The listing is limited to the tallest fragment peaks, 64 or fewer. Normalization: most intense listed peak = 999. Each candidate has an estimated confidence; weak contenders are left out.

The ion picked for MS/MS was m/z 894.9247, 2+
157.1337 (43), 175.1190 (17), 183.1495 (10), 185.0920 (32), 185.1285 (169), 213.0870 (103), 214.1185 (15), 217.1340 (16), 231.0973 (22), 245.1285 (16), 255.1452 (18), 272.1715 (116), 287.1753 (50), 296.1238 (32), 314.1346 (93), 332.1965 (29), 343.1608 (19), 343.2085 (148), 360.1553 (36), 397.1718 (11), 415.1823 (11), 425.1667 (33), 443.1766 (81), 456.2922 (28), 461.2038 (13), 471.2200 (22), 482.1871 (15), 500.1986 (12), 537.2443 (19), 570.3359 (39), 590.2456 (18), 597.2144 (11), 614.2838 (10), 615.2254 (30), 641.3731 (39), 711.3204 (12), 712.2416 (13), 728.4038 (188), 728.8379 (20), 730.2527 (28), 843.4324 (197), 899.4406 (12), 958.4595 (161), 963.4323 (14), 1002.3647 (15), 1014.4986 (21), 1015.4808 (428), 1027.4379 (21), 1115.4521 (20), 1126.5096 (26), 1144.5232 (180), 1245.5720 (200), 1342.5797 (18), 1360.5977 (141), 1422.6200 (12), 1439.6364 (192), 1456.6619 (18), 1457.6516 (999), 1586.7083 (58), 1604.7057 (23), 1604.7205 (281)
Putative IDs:
1. IAFPDTEGN[Deamidated]DSANIAPR: confident, 99%
Mods: deamidation on N9
Chemical formula: C76H117N21O29
Mass error: +1.3 ppm
Source protein: Uncharacterized protein (NCAV_1579, A0A2K5AT13)
Residues: 137-153
Organism: Candidatus Nitrosocaldus
Order taken from the database: I1-A2
Peak assignments:
157.1337 43 a2
175.1190 17 y1
183.1495 10 none
185.0920 32 internal-PD-CO
185.1285 169 b2
213.0870 103 internal-PD
214.1185 15 none
217.1340 16 internal-FP-CO
231.0973 22 internal-TE
245.1285 16 internal-FP
255.1452 18 y2-NH3
272.1715 116 y2
287.1753 50 none
296.1238 32 internal-PDT-H2O
314.1346 93 internal-PDT
332.1965 29 b3
343.1608 19 none
343.2085 148 y3
360.1553 36 internal-FPD
397.1718 11 none
415.1823 11 none
425.1667 33 none
443.1766 81 internal-PDTE
456.2922 28 y4
461.2038 13 internal-FPDT
471.2200 22 y9-NH3++
482.1871 15 none
500.1986 12 internal-PDTEG
537.2443 19 none
570.3359 39 y5
590.2456 18 none
597.2144 11 none
614.2838 10 y12-H2O++
615.2254 30 internal-PDTEGN[Deamidated]
641.3731 39 y6
711.3204 12 none
712.2416 13 none
728.4038 188 y7
728.8379 20 none
730.2527 28 none
843.4324 197 y8
899.4406 12 none
958.4595 161 y9
963.4323 14 none
1002.3647 15 none
1014.4986 21 none
1015.4808 428 y10
1027.4379 21 none
1115.4521 20 none
1126.5096 26 y11-H2O
1144.5232 180 y11
1245.5720 200 y12
1342.5797 18 y13-H2O
1360.5977 141 y13
1422.6200 12 none
1439.6364 192 y14-H2O
1456.6619 18 none
1457.6516 999 y14
1586.7083 58 y15-H2O
1604.7057 23 none
1604.7205 281 y15

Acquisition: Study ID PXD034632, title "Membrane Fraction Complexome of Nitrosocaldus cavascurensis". Biological source: Candidatus Nitrosocaldus cavascurensis. The protein sample was treated with trypsin for digestion. Instrument: Q Exactive HF. Fragments with a clear isotope pattern were recalculated as singly charged ions.